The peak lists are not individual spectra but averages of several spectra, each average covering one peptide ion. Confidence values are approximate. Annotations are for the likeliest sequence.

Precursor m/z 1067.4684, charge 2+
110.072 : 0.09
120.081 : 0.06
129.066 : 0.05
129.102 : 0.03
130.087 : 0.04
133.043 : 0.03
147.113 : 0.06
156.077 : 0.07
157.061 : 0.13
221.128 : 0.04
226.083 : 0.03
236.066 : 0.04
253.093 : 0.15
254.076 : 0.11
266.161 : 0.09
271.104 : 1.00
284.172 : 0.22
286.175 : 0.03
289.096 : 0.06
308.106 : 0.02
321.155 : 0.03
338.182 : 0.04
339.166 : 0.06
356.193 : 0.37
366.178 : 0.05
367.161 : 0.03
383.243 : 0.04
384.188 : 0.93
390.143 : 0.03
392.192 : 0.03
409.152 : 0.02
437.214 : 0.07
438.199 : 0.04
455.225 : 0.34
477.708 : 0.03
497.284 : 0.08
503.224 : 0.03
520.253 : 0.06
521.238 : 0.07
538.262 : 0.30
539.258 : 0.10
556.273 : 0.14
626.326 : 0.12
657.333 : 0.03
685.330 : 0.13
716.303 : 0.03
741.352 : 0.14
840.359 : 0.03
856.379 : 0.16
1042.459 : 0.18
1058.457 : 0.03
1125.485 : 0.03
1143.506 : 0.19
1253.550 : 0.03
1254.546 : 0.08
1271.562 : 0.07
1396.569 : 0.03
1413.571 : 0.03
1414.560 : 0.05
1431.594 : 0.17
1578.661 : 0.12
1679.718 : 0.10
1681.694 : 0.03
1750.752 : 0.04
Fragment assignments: y1+ at 147.113, y2+ at 284.172, y3+ at 383.243, y4+ at 497.284, y5+ at 626.326, y6+ at 741.352, y7+ at 856.379, y8+ at 1042.459, y9+ at 1143.506, y10+ at 1271.562, y11+ at 1431.594, y11++ at 716.303, y12+ at 1578.661, y13+ at 1679.718, y13++ at 840.359, y14+ at 1750.752, b1+ at 157.061, b2+ at 271.104, b3+ at 384.188, b4+ at 455.225, b5+ at 556.273, y1-H2O+ at 129.102, y1-NH3+ at 130.087, y2-H2O+ at 266.161, y10-H2O+ at 1253.550, y10-NH3+ at 1254.546, y11-NH3+ at 1414.560, b2-H2O+ at 253.093, b2-NH3+ at 254.076, b3-H2O+ at 366.178, b3-NH3+ at 367.161, b4-H2O+ at 437.214, b4-NH3+ at 438.199, b5-H2O+ at 538.262, b6-H2O+ at 685.330, a1+ at 129.066, a3+ at 356.193, precursor-H2O++ at 1058.457, int(LAT) at 286.175, int(C[+57.0215]Q) at 289.096, int(FC[+57.0215]) at 308.106, int(C[+57.0215]QT) at 390.143, int(TFC[+57.0215]) at 409.152, immonium H at 110.072, immonium F at 120.081, immonium C(cam) at 133.043, b5-H2O+ isotope at 539.258
Sequence: [+27.9949]-QNLATFC[+57.0215]QTWDDENVHK
Estimated confidence: near certain
Could also be: n/a
Elemental formula: C91H132N26O32S | Monoisotopic mass: 2132.9222 Da | Share of listed intensity explained: 91% | Order not fixed by the main ion series: none

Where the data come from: Species: Escherichia coli. Tandem mass spectra were obtained by HCD.